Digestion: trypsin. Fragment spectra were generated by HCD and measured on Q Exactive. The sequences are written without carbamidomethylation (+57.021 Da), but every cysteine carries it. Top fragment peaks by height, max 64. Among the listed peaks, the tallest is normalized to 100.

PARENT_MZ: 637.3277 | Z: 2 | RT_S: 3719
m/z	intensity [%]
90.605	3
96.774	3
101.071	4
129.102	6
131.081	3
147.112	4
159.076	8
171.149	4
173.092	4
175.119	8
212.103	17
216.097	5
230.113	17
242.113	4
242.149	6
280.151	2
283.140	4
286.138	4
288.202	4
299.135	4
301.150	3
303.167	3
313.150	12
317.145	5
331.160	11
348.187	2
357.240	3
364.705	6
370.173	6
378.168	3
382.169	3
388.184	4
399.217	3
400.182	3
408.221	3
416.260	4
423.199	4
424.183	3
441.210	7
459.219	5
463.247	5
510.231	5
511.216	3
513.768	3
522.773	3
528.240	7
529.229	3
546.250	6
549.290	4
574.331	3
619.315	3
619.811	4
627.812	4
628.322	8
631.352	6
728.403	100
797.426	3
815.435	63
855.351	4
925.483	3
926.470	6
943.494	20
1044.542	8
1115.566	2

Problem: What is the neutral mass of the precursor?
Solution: Subtract 1.00728 from the m/z and multiply the result by 2: 1272.641 Da.

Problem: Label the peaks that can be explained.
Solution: 175.119 = y1 +R; 288.202 = y2 +L; 416.260 = y4 +GA; 574.331 = y6 +GT; 631.352 = y7 +G; 728.403 = y8 +P; 364.705 = y8^2; 815.435 = y9 +S; 408.221 = y9^2; 943.494 = y10 +Q; 1044.542 = y11 +T; 522.773 = y11^2; 159.076 = b2 +AS; 230.113 = b3 +A; 331.160 = b4 +T; 459.219 = b5 +Q; 546.250 = b6 +S; 797.426 = y9-18; 399.217 = y9-18^2; 925.483 = y10-18; 926.470 = y10-17; 463.247 = y10-18^2; 513.768 = y11-18^2; 549.290 = y12-18^2; 212.103 = b3-18; 313.150 = b4-18; 441.210 = b5-18; 528.240 = b6-18; 529.229 = b6-17; 131.081 = a2; 303.167 = a4; 628.322 = precursor-18^2; 173.092 = internal AT; 216.097 = internal QS; 242.113 = internal SPG; 242.149 = internal GAL; 283.140 = internal ATQ-18; 299.135 = internal SPGG; 301.150 = internal ATQ; 317.145 = internal TQS; 370.173 = internal QSPG; 388.184 = internal SATQ; 101.071 = Imm-Q

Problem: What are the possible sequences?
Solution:
#1 ASATQSPGGTGALR, probability 99%